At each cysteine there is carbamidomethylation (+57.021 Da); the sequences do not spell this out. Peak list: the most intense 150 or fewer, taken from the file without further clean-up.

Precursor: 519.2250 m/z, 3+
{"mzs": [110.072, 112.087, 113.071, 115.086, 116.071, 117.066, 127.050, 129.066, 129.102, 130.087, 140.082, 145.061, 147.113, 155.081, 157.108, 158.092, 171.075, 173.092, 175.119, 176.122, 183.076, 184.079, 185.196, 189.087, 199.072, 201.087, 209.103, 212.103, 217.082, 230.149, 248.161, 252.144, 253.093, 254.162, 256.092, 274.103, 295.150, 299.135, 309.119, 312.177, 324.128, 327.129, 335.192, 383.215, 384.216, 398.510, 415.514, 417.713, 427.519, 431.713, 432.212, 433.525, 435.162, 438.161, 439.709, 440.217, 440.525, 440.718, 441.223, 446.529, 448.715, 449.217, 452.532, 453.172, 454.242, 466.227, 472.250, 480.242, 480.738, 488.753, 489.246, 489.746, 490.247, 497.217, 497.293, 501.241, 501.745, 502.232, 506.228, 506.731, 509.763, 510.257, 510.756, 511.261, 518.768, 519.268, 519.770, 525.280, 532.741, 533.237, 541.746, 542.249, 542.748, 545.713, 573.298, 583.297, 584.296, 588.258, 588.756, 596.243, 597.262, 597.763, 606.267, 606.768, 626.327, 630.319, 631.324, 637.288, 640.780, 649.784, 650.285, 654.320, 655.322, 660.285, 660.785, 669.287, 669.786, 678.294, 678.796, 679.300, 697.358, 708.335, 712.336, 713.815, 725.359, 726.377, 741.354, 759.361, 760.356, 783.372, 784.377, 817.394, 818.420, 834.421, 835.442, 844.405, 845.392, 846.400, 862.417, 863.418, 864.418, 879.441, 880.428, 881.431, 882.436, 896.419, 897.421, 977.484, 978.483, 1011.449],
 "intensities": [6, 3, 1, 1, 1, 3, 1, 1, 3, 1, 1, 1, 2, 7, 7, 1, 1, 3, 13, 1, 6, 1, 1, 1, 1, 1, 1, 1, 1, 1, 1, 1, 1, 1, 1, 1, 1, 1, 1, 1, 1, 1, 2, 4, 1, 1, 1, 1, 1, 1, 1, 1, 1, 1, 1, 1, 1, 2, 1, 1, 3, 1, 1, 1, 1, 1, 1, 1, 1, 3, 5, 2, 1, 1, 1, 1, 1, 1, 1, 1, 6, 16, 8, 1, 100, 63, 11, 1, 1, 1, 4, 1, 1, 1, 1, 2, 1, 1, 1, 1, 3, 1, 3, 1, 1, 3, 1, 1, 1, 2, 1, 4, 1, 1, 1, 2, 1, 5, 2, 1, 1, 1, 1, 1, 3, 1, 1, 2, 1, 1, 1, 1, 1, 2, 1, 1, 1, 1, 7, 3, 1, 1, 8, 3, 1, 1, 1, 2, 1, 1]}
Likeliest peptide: EAGSEADHEGTHSTK
How sure: 99%
Molecular formula: C61H94N20O28 | Monoisotopic mass: 1554.6546 Da | Matched intensity: 19% | Observed mass: 1554.653 Da | Order taken from the database: none
Fragment matches: 110.072 (imm. H), 116.071 (y2-NH3(2+)), 129.102 (y1-H2O), 130.087 (y1-NH3), 147.113 (y1), 173.092 (a2), 183.076 (b2-H2O), 184.079 (b2-H2O iso1), 201.087 (b2), 230.149 (y2-H2O), 248.161 (y2), 256.092 (internal-GSE-H2O), 274.103 (internal-GSE), 324.128 (internal-ADH), 327.129 (b4-H2O), 335.192 (y3), 433.525 (y12(3+)), 439.709 (y8-H2O(2+)), 448.715 (y8(2+)), 449.217 (y8(2+) iso1), 452.532 (y13(3+)), 453.172 (internal-EADH), 454.242 (y4-H2O), 472.250 (y4), 506.228 (y9(2+)), 506.731 (y9(2+) iso1), 532.741 (y10-H2O(2+)), 541.746 (y10(2+)), 542.249 (y10(2+) iso1), 542.748 (y10(2+) iso2), 573.298 (y5), 597.262 (y11-H2O(2+)), 597.763 (y11-H2O(2+) iso1), 606.267 (y11(2+)), 606.768 (y11(2+) iso1), 630.319 (y6), 631.324 (y6 iso1), 640.780 (y12-H2O(2+)), 649.784 (y12(2+)), 650.285 (y12(2+) iso1), 669.287 (y13-H2O(2+)), 669.786 (y13-H2O(2+) iso1), 678.294 (y13(2+)), 678.796 (y13(2+) iso1), 679.300 (y13(2+) iso2), 713.815 (y14(2+)), 741.354 (y7-H2O), 759.361 (y7), 896.419 (y8), 897.421 (y8 iso1), 1011.449 (y9)

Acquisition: Species: Homo sapiens. Sample conditions: material: high-grade serous ovarian tumour tissue; clinical group: high-grade serous ovarian cancer. The experiment used HCD for fragmentation.